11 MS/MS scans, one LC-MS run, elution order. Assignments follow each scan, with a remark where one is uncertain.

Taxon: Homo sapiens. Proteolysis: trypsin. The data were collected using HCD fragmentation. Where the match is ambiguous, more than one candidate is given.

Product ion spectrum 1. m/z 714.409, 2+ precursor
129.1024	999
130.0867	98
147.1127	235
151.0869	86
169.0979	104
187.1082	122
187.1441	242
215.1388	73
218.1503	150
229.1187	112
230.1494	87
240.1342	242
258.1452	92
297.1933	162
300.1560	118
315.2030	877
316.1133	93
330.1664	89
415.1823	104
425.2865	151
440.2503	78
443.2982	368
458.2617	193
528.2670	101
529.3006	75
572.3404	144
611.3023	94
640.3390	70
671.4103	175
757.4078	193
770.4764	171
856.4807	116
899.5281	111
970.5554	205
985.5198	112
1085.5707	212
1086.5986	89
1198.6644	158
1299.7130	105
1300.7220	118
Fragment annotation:
* 129.1024 = y1-H2O
* 130.0867 = y1-NH3
* 147.1127 = y1
* 169.0979 = int. PA
* 187.1441 = int. TL-CO
* 215.1388 = int. TL
* 218.1503 = y2
* 229.1187 = int. LD
* 230.1494 = b2
* 240.1342 = int. EK-H2O
* 258.1452 = int. EK
* 297.1933 = y3-H2O
* 300.1560 = int. LDA
* 315.2030 = y3
* 316.1133 = int. DAE
* 330.1664 = int. TLD
* 415.1823 = int. DAEV
* 425.2865 = y4-H2O
* 440.2503 = b4-H2O
* 443.2982 = y4
* 458.2617 = b4
* 529.3006 = b5
* 572.3404 = y5
* 671.4103 = y6
* 757.4078 = b7
* 770.4764 = y7
* 856.4807 = b8
* 899.5281 = y8
* 970.5554 = y9
* 985.5198 = b9
* 1198.6644 = y11
* 1299.7130 = y12
* 1300.7220 = y12 M+1
Call: KTLDAEVVEKPAK (confident, 99%)

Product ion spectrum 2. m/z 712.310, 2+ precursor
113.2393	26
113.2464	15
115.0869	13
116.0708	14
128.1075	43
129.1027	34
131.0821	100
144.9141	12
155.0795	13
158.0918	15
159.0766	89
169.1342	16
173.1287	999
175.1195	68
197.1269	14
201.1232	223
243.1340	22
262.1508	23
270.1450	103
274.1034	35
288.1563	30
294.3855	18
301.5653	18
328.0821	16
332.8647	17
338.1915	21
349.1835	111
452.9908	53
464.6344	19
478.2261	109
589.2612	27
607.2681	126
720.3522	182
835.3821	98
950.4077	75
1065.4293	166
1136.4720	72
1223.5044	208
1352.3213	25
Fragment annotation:
* 131.0821 = int. SA-CO
* 158.0918 = y1-NH3
* 159.0766 = int. SA
* 173.1287 = a2
* 175.1195 = y1
* 201.1232 = b2
* 243.1340 = int. LQ[Deamidated]
* 262.1508 = y2
* 270.1450 = b3-H2O
* 274.1034 = int. SAD
* 288.1563 = b3
* 349.1835 = y3
* 478.2261 = y4
* 589.2612 = y5-H2O
* 607.2681 = y5
* 720.3522 = y6
* 835.3821 = y7
* 950.4077 = y8
* 1065.4293 = y9
* 1136.4720 = y10
* 1223.5044 = y11
Call: SISADDDLQ[Deamidated]ESSR (confident, 99%)

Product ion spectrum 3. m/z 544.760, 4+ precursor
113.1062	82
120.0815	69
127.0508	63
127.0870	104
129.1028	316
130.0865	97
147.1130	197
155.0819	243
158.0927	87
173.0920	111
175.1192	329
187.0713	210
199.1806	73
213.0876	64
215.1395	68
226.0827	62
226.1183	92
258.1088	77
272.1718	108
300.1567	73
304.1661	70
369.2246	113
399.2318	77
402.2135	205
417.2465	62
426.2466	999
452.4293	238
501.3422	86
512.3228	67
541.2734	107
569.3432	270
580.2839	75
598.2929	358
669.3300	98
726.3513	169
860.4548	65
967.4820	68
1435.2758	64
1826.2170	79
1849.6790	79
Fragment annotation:
* 127.0870 = b2-NH3++
* 155.0819 = int. GP
* 158.0927 = y1-NH3
* 175.1192 = y1
* 187.0713 = int. GE
* 213.0876 = int. PD
* 226.1183 = int. PGA
* 258.1088 = int. AEG
* 272.1718 = y2
* 300.1567 = int. ELG
* 369.2246 = y3
* 399.2318 = b3
* 426.2466 = y4
* 512.3228 = b4
* 541.2734 = y5
* 569.3432 = b5
* 580.2839 = y6-H2O
* 598.2929 = y6
* 669.3300 = y7
* 726.3513 = y8
* 967.4820 = b9
Call: LRELGPDGEEAEGPGAGDGPPR (confident, 99%)

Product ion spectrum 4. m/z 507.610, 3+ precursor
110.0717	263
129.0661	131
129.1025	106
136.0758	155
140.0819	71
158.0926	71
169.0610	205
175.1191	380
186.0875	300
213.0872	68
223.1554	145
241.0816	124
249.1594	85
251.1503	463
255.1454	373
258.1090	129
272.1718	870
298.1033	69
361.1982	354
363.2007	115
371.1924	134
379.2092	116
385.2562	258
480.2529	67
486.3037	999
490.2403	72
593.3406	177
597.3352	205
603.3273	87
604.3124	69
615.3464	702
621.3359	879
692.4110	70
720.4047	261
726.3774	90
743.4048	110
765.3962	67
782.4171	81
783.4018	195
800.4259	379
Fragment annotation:
* 110.0717 = immonium H
* 158.0926 = y1-NH3
* 175.1191 = y1
* 186.0875 = int. GQ
* 223.1554 = a2
* 251.1503 = b2
* 255.1454 = y2-NH3
* 258.1090 = int. QE
* 272.1718 = y2
* 361.1982 = b3-H2O
* 363.2007 = y6-H2O++
* 371.1924 = int. LQE
* 379.2092 = b3
* 385.2562 = y3
* 486.3037 = y4
* 490.2403 = b4-H2O
* 593.3406 = a5
* 597.3352 = y5-H2O
* 603.3273 = b5-H2O
* 604.3124 = b5-NH3
* 615.3464 = y5
* 621.3359 = b5
* 692.4110 = a6
* 720.4047 = b6
* 726.3774 = y6-NH3
* 743.4048 = y6
* 782.4171 = y7-H2O
* 783.4018 = y7-NH3
* 800.4259 = y7
Call: HLQELVGQETLPR isolated at M+1 (probable, 90%)

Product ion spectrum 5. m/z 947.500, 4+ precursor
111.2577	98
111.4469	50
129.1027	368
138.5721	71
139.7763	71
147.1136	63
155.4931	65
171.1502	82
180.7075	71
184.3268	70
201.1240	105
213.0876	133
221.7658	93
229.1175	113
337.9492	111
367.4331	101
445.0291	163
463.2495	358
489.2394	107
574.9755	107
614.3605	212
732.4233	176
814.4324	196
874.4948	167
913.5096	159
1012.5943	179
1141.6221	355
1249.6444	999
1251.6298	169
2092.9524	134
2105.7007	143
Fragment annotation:
* 129.1027 = y1-H2O
* 147.1136 = y1
* 201.1240 = int. TV
* 213.0876 = int. PD
* 229.1175 = int. LD
* 463.2495 = y4
* 614.3605 = b5
* 732.4233 = y7
* 814.4324 = b7
* 874.4948 = y9
* 913.5096 = b8
* 1012.5943 = b9
* 1141.6221 = b10
* 1249.6444 = y12
Call: RKTLDAEVVEKPAKEETVVENATPDYAAGLVSTQK (probable, 90%)

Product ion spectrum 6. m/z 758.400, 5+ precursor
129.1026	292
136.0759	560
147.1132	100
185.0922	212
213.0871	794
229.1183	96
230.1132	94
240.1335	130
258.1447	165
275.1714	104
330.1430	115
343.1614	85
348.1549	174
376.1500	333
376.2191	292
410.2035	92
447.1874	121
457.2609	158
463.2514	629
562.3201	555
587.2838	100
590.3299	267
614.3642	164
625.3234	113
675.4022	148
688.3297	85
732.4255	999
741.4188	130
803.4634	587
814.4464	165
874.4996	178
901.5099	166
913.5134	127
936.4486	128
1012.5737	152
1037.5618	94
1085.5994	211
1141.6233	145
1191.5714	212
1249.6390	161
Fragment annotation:
* 129.1026 = y1-H2O
* 136.0759 = immonium Y
* 147.1132 = y1
* 185.0922 = int. PD-CO
* 213.0871 = int. PD
* 229.1183 = int. LD
* 230.1132 = int. TQ
* 258.1447 = y2-NH3
* 275.1714 = y2
* 343.1614 = int. VEN
* 376.1500 = int. PDY
* 376.2191 = y3
* 447.1874 = int. PDYA
* 457.2609 = b8++
* 463.2514 = y4
* 562.3201 = y5
* 614.3642 = b5
* 625.3234 = y12++
* 675.4022 = y6
* 732.4255 = y7
* 803.4634 = y8
* 814.4464 = b7
* 874.4996 = y9
* 913.5134 = b8
* 1012.5737 = b9
* 1037.5618 = y10
* 1141.6233 = b10
* 1249.6390 = y12
Call: RKTLDAEVVEKPAKEETVVENATPDYAAGLVSTQK isolated at M+1 (possible, 60%); or RKTLDAEVVEKPAKEETVVEN[Deamidated]ATPDYAAGLVSTQK (unlikely, 30%)
The extra dalton could be deamidation or an isotope peak.

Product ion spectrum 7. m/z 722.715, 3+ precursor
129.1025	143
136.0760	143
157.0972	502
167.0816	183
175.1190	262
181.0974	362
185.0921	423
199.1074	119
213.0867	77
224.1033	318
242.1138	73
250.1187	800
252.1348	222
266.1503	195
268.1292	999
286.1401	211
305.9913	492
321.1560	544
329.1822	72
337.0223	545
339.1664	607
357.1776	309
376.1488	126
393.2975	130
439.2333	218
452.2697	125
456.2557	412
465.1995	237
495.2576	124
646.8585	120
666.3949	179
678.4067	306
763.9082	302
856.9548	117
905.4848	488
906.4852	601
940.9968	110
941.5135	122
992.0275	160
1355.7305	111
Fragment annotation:
* 157.0972 = a2
* 167.0816 = b2-H2O
* 175.1190 = y1
* 181.0974 = int. PT-H2O
* 185.0921 = b2
* 199.1074 = int. PT
* 268.1292 = b3-H2O
* 286.1401 = b3
* 329.1822 = a4
* 339.1664 = b4-H2O
* 357.1776 = b4
* 439.2333 = y4-NH3
* 456.2557 = y4
* 646.8585 = y12++
* 666.3949 = y6
* 763.9082 = y14++
* 856.9548 = y16++
* 905.4848 = y17++
* 940.9968 = y18++
Call: SPTAPSVFSPTGNRTPIPPSR (probable, 90%)

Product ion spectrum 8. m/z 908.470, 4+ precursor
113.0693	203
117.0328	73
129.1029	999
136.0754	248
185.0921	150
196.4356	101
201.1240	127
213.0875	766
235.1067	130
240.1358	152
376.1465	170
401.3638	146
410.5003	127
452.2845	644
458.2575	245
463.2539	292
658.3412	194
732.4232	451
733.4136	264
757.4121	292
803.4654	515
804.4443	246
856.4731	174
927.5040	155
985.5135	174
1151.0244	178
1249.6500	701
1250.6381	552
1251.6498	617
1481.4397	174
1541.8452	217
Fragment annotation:
* 129.1029 = y1-H2O
* 136.0754 = immonium Y
* 185.0921 = int. PD-CO
* 201.1240 = int. TV
* 213.0875 = int. PD
* 235.1067 = int. YA
* 458.2575 = b4
* 463.2539 = y4
* 658.3412 = b6
* 732.4232 = y7
* 757.4121 = b7
* 803.4654 = y8
* 856.4731 = b8
* 985.5135 = b9
* 1249.6500 = y12
* 1250.6381 = y24-H2O++
Call: KTLDAEVVEKPAKEETVVENATPDYAAGLVSTQK (probable, 90%)

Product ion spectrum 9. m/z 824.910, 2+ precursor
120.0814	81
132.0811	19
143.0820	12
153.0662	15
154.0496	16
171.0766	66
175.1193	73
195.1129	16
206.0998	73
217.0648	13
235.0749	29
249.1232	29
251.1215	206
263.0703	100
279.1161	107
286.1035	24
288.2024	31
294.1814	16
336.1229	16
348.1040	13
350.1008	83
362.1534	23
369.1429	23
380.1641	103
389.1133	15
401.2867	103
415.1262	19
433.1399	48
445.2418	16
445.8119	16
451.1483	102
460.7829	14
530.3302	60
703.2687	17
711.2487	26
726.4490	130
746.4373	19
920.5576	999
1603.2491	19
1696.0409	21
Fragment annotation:
* 120.0814 = immonium F
* 175.1193 = y1
* 195.1129 = int. PP
* 217.0648 = int. SM[Oxidation]-H2O
* 235.0749 = int. SM[Oxidation]
* 249.1232 = int. FT
* 251.1215 = a2
* 263.0703 = int. M[Oxidation]D
* 279.1161 = b2
* 288.2024 = y2
* 294.1814 = int. PPV
* 336.1229 = int. TSM[Oxidation]
* 350.1008 = int. SM[Oxidation]D
* 362.1534 = b3-H2O
* 380.1641 = b3
* 401.2867 = y3
* 451.1483 = int. TSM[Oxidation]D
* 460.7829 = y8++
* 530.3302 = y4
* 711.2487 = b6-H2O
* 726.4490 = y6
* 920.5576 = y8
Call: MFTSM[Oxidation]DPPPVELIR (confident, 99%)

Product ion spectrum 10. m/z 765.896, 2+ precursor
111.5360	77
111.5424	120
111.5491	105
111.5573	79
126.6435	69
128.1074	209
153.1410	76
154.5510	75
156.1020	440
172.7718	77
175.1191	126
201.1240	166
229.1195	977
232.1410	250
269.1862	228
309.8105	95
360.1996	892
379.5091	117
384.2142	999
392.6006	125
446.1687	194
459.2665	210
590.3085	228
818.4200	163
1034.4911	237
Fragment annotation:
* 128.1074 = a1
* 156.1020 = b1
* 175.1191 = y1
* 201.1240 = int. IS
* 229.1195 = int. LD
* 232.1410 = y2
* 269.1862 = b2
* 360.1996 = y4
* 384.2142 = b3
* 459.2665 = y5
* 590.3085 = y6
* 818.4200 = y8
* 1034.4911 = y10
Call: [Acetyl]-LLDISELDMVGAGR (confident, 99%)

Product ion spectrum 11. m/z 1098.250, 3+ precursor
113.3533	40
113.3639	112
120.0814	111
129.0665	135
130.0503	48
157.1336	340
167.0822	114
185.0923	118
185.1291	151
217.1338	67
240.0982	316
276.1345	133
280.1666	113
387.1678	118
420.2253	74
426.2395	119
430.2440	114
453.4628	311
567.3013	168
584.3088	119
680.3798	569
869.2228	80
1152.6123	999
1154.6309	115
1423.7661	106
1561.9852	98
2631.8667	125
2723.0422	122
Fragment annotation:
* 120.0814 = immonium F
* 157.1336 = a2
* 167.0822 = int. PS-H2O
* 185.0923 = int. PS
* 185.1291 = b2
* 276.1345 = int. QF
* 430.2440 = y4
* 567.3013 = y5
* 680.3798 = y6
* 1152.6123 = y10
* 1423.7661 = y13
Call: AIEQFQTENGVLLPSLQSALPFLDLHGTPR isolated at M+1 (possible, 50%); or AIEQFQTEN[Deamidated]GVLLPSLQSALPFLDLHGTPR (unlikely, 5%)